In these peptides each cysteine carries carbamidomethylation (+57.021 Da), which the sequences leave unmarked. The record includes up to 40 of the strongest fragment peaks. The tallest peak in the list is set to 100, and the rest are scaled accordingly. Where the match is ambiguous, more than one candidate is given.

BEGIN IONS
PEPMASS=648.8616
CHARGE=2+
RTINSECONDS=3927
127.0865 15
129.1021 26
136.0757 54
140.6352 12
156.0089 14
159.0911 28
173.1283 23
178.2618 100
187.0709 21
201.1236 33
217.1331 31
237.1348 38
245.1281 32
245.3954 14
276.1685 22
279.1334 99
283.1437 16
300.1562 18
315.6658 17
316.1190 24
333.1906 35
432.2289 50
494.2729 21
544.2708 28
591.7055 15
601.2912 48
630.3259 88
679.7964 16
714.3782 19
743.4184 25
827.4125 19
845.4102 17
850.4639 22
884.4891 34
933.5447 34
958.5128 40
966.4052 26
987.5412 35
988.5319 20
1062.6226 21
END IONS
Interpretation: GEILGLLGPDGAGK
Probability: 90%
Matched intensity: 16%
Bonds covered: 6 of 13
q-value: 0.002
Protein match: ATP-binding cassette sub-family A member 6 (Abca6, Q8K441)
Protein positions: 1313-1326
Precursor neutral mass: 1295.709 Da
Residues whose order the peaks leave open: G1-E2, G5-L6, P9-K14
Identified fragments: 544.2708 is y6 | 601.2912 is y7 | 714.3782 is y8 | 884.4891 is y10 | 187.0709 is b2 | 300.1562 is b3 | 129.1021 is y1-H2O

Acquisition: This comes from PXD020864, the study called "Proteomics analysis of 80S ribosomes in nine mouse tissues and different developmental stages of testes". Species: Mus musculus. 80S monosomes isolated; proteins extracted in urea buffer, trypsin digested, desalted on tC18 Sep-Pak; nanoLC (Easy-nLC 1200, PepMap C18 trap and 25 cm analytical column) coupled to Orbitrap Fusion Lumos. Experimental condition: material: liver; time: adult; extract: 80S ribosome (monosome) proteins. Enzyme: trypsin. The fragmentation method was HCD, and the measurements were made on Orbitrap Fusion Lumos.